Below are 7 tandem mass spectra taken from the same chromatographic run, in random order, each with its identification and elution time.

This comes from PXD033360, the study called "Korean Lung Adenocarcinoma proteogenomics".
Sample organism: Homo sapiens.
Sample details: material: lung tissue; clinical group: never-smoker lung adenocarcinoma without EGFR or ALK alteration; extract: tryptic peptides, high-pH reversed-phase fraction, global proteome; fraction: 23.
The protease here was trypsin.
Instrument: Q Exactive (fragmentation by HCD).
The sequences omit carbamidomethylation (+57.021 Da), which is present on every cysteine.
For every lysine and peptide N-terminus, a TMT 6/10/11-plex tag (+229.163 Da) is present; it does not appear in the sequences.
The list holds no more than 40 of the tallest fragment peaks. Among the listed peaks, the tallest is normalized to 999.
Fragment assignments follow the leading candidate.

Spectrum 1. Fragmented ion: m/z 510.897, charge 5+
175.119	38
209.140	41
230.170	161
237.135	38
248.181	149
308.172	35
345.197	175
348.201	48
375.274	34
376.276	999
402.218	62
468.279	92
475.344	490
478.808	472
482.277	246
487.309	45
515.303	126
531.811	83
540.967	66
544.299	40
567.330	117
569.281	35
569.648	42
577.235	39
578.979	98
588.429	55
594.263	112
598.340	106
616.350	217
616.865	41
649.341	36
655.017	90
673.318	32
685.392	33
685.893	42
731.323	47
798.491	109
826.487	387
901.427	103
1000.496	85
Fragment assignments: 209.140 is internal-HV-CO, 230.170 is cleaved tag, 237.135 is internal-HV, 308.172 is internal-HVA, 345.197 is b1, 348.201 is internal-PLH, 376.276 is y1, 402.218 is b2, 475.344 is y2, 482.277 is b7(2+), 487.309 is a3, 515.303 is b3, 531.811 is b8(2+), 540.967 is b13(3+), 567.330 is b9(2+), 578.979 is b14(3+), 588.429 is y3, 598.340 is b4-H2O, 616.350 is b4, 616.865 is b10(2+), 655.017 is b16(3+), 685.392 is b11(2+), 685.893 is b11(2+) M+1, 798.491 is a6, 826.487 is b6
Rank 1: N[Deamidated]GLTPLHVAVHHNNLDIVK
How sure: 0.99
Retention time: 130.9 min

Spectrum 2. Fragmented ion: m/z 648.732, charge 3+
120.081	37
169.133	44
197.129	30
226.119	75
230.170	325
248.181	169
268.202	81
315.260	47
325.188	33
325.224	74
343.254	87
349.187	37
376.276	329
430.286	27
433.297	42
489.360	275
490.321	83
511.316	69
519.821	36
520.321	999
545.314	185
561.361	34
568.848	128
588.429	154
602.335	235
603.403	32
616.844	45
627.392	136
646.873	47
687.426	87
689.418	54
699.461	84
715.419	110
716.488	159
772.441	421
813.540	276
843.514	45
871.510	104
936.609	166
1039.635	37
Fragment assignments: 226.119 is internal-PQ, 230.170 is cleaved tag, 315.260 is a1, 325.188 is internal-PQV, 343.254 is b1, 376.276 is y1, 430.286 is b2, 489.360 is y2, 545.314 is b3, 588.429 is y3, 602.335 is b4, 627.392 is precursor-CH4SO(3+), 687.426 is a5, 699.461 is y4-NH3, 715.419 is b5, 716.488 is y4, 772.441 is b6, 813.540 is y5, 843.514 is a7, 871.510 is b7
Rank 1: LSDGIGVM[Oxidation]LPQVLK
How sure: 0.90
Retention time: 155.8 min

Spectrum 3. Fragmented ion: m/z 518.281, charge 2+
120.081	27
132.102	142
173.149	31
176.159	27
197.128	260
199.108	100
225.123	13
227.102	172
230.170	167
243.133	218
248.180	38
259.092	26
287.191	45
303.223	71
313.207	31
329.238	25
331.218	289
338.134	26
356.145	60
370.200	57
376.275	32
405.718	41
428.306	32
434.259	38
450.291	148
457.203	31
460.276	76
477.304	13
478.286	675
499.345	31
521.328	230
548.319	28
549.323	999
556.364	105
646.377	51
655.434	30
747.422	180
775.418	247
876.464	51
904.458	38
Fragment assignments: 120.081 is Imm-F, 132.102 is y1, 199.108 is internal-PE-CO, 227.102 is internal-PE, 230.170 is cleaved tag, 243.133 is y2-H2O, 259.092 is internal-EE, 303.223 is a1, 331.218 is b1, 338.134 is internal-PEE-H2O, 356.145 is internal-PEE, 450.291 is a2, 460.276 is b2-H2O, 478.286 is b2, 521.328 is a3, 549.323 is b3, 646.377 is b4, 747.422 is a5, 775.418 is b5, 876.464 is a6, 904.458 is b6
Rank 1: TFAPEEI
How sure: 0.99
Retention time: 155.2 min

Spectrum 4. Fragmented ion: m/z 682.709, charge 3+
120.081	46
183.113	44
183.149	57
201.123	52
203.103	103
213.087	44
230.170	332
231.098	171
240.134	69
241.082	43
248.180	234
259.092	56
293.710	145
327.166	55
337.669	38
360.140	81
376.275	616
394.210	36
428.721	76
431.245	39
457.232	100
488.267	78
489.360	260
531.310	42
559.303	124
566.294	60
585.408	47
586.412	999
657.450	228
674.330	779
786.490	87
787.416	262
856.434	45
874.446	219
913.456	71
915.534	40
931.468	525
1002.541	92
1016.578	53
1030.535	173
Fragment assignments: 183.113 is internal-LS-H2O, 201.123 is internal-LS, 203.103 is internal-TE-CO, 213.087 is internal-TE-H2O, 230.170 is cleaved tag, 231.098 is internal-TE, 241.082 is internal-EE-H2O, 259.092 is internal-EE, 293.710 is y3(2+), 360.140 is internal-TEE, 376.275 is y1, 431.245 is b2, 488.267 is b3, 489.360 is y2, 531.310 is a4, 559.303 is b4, 586.412 is y3, 657.450 is y4, 674.330 is b5, 786.490 is y5, 787.416 is b6, 856.434 is b7-H2O, 874.446 is b7, 913.456 is b8-H2O, 915.534 is y6, 931.468 is b8, 1002.541 is a9, 1016.578 is y7, 1030.535 is b9
Rank 1: SNGADLSGVTEEAPLK
How sure: 0.99
Retention time: 138.5 min

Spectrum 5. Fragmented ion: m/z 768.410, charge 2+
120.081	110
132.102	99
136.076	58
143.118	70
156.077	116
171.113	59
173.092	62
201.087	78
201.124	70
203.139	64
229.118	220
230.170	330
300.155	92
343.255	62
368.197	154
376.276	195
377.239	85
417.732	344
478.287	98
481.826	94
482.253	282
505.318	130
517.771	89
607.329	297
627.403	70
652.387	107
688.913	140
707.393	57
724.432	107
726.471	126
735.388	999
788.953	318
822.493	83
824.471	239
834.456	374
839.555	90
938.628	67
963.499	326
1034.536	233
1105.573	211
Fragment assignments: 120.081 is Imm-F, 132.102 is y1, 143.118 is internal-AV-CO, 171.113 is internal-AV, 173.092 is internal-EA-CO, 201.087 is internal-EA, 201.124 is internal-VE-CO, 203.139 is y2, 229.118 is internal-VE, 230.170 is cleaved tag, 300.155 is internal-VEA, 377.239 is b1, 478.287 is b2, 607.329 is b3, 707.393 is a4, 735.388 is b4, 834.456 is b5, 963.499 is b6, 1034.536 is b7, 1105.573 is b8
Rank 1: FTEQVEAAVEAL
How sure: 0.99
Retention time: 180.4 min

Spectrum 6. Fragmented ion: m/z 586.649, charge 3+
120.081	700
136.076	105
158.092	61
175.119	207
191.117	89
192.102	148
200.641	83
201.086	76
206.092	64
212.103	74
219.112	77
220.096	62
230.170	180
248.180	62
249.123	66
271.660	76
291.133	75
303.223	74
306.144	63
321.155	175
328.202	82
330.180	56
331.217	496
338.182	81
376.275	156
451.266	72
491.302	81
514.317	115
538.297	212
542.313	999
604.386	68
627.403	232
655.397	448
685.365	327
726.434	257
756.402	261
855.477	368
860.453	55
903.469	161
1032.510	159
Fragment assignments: 120.081 is Imm-F, 136.076 is Imm-Y, 158.092 is y1-NH3, 175.119 is y1, 191.117 is internal-FA-CO, 201.086 is internal-AE, 212.103 is internal-PN, 219.112 is internal-FA, 230.170 is cleaved tag, 303.223 is a1, 306.144 is internal-AFS, 321.155 is y2-NH3, 331.217 is b1, 338.182 is y2, 451.266 is y3, 514.317 is a3, 538.297 is y4, 542.313 is b3, 627.403 is a4, 655.397 is b4, 685.365 is y5, 726.434 is b5, 756.402 is y6, 855.477 is b6, 903.469 is y7, 1032.510 is y8
Rank 1: TPNLAEFAFSLYR
How sure: 0.99
Retention time: 175.3 min

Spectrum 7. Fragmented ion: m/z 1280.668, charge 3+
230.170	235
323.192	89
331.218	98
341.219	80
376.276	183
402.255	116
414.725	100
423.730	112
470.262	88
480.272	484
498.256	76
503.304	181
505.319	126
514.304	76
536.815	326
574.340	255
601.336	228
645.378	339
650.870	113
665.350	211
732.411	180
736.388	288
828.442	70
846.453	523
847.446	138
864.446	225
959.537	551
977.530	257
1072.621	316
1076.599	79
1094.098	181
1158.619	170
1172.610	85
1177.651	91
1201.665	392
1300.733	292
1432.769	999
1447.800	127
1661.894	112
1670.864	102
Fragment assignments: 230.170 is cleaved tag, 331.218 is b1, 341.219 is internal-NLI, 376.276 is y1, 402.255 is b2, 470.262 is internal-NLIE, 503.304 is b3, 505.319 is y2, 574.340 is b4, 645.378 is b5, 665.350 is y3, 732.411 is b6, 736.388 is y4, 828.442 is b7-H2O, 846.453 is b7, 864.446 is y5, 959.537 is b8, 977.530 is y6, 1072.621 is b9, 1076.599 is y7, 1177.651 is y8, 1201.665 is b10, 1300.733 is b11, 1432.769 is y11, 1447.800 is b12, 1661.894 is b14
Rank 1: TATAASNLIEVFVDGQSVM[Oxidation]VEPGTTVLQACEK
How sure: 0.98
Retention time: 171.3 min